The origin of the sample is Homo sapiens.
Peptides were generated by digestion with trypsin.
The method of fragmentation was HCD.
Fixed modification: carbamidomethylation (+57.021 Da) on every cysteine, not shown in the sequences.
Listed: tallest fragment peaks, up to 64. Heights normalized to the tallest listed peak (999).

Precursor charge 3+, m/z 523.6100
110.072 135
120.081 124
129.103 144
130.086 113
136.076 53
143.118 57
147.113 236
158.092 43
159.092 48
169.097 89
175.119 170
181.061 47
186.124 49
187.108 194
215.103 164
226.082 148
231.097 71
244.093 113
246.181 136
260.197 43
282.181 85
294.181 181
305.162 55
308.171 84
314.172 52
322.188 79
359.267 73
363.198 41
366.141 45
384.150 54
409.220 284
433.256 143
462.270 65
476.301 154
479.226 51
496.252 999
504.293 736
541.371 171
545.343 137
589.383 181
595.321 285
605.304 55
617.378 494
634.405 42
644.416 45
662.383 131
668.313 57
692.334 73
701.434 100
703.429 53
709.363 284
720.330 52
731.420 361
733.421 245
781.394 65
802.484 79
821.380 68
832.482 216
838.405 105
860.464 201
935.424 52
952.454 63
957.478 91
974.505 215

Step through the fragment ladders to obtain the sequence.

Precursor: m/z 523.6100; charge: 3+; neutral mass: 1567.808 Da.

Series: y; read from: C-terminus; start: water plus a proton (19.018):
y1 175.119: +156.101 = R
y2 322.188: +147.069 = F
y3 409.220: +87.032 = S
y4 496.252: +87.032 = S
y5 595.321: +99.069 = V
y6 709.363: +114.042 = N
y7 838.405: +129.042 = E
y8 952.454: +114.049 = N
From the end of the y ladder to the whole peptide (MH+): 616.36 = residues left unassigned

Starting from a proton (1.007), the b series reads from the N-terminus:
b 433.256: +432.249 = residues left unassigned
b 504.293: +71.037 = A
b 617.378: +113.085 = L/I
b 731.420: +114.042 = N
b 860.464: +129.044 = E
b 974.505: +114.041 = N

Partial sequence: <432.249>ALNENVSSFR. I and L are not distinguished.

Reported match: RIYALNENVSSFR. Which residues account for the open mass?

RIY weighs 432.249, for the gap of 432.249.
Peptide mass: 1567.811 Da (calculated).

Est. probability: 0.99
Fragment annotation: 175.12 = y1 +R, 322.19 = y2 +F, 409.22 = y3 +S, 496.25 = y4 +S, 595.32 = y5 +V, 709.36 = y6 +N, 838.41 = y7 +E, 952.45 = y8 +N, 433.26 = b3 +RIY, 504.29 = b4 +A, 617.38 = b5 +L, 731.42 = b6 +N, 860.46 = b7 +E, 974.51 = b8 +N, 158.09 = y1-NH3, 305.16 = y2-NH3, 479.23 = y4-NH3, 692.33 = y6-NH3, 821.38 = y7-NH3, 935.42 = y8-NH3, 957.48 = b8-NH3, 476.30 = a4, 589.38 = a5, 703.43 = a6, 169.10 = int(VS-H2O), 187.11 = int(VS), 226.08 = int(NE-H2O), 244.09 = int(NE), 120.08 = imm. F, 136.08 = imm. Y
Likely co-fragmented peptide: QNTGVWLVK (2+, m/z 522.80): 147.11 = y1, 246.18 = y2, 359.27 = y3, 545.34 = y4, 644.42 = y5, 701.43 = y6, 802.48 = y7